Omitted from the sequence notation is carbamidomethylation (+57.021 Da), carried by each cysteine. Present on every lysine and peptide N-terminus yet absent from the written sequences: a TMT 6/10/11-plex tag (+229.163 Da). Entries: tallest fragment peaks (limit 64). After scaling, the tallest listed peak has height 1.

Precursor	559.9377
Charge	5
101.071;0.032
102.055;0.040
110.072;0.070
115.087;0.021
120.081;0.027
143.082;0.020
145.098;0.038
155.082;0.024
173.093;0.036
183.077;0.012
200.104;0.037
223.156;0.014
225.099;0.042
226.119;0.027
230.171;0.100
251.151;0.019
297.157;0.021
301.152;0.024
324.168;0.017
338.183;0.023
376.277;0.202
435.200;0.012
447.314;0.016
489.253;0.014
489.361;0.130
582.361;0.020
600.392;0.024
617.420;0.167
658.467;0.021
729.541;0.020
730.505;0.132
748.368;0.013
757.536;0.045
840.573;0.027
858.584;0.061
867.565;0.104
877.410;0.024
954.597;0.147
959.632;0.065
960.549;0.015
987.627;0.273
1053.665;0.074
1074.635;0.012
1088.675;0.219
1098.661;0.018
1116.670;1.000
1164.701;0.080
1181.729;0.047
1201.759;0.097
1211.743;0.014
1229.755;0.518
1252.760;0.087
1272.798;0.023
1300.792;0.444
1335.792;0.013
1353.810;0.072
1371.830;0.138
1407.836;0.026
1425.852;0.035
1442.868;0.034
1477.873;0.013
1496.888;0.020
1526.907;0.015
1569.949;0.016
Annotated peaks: 376.277 y1 +K | 489.361 y2 +L | 617.420 y3 +Q | 730.505 y4 +L | 867.565 y5 +H | 954.597 y6 +S | 1053.665 y7 +V | 1181.729 y8 +Q | 1252.760 y9 +A | 1353.810 y10 +T | 658.467 b2 +AK | 757.536 b3 +V | 858.584 b4 +T | 987.627 b5 +E | 1116.670 b6 +E | 1229.755 b7 +L | 1300.792 b8 +A | 1371.830 b9 +A | 1442.868 b10 +A | 600.392 y3-NH3 | 1164.701 y8-NH3 | 582.361 y8-H2O^2 | 1335.792 y10-H2O | 1477.873 y12-H2O | 960.549 y16-H2O^2 | 840.573 b4-H2O | 1098.661 b6-H2O | 1211.743 b7-H2O | 1425.852 b10-NH3 | 729.541 a3 | 959.632 a5 | 1088.675 a6 | 1201.759 a7 | 1272.798 a8 | 115.087 internal AA-CO | 143.082 internal AA | 145.098 internal AT-CO | 155.082 internal AT-H2O | 173.093 internal AT | 200.104 internal AQ | 223.156 internal HL-CO | 225.099 internal SH | 251.151 internal HL | 301.152 internal TAQ | 324.168 internal VSH | 338.183 internal SHL | 101.071 imm(Q) | 102.055 imm(E) | 110.072 imm(H) | 230.171 whole tag
Matches:
* AKVTEELAAATAQVSHLQLK 0.99
Modifications: only the fixed ones; Explained intensity: 95%; Cleavages seen: 18 of 19; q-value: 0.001; Protein match: FK506-binding protein 15 (FKBP15, Q5T1M5); Protein positions: 639-658; Organism: Homo sapiens; Measured neutral mass: 2794.652 Da

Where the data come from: Sample source (organism): Homo sapiens. Sample conditions: strain: iPSC line with NKX2-1 GFP and SFTPC tdTomato reporters; material: iPSC-derived alveolar epithelial type 2 cells; genotype: doxycycline-inducible KRAS G12D in AAVS1; extract: whole proteome; tmt mix: doxycycline vs vehicle. Peptides were generated by digestion with trypsin. For these measurements the instrument was Q Exactive HF-X. These are deconvoluted peaks, so an ion of higher charge, the precursor included, can appear at its 1+ m/z.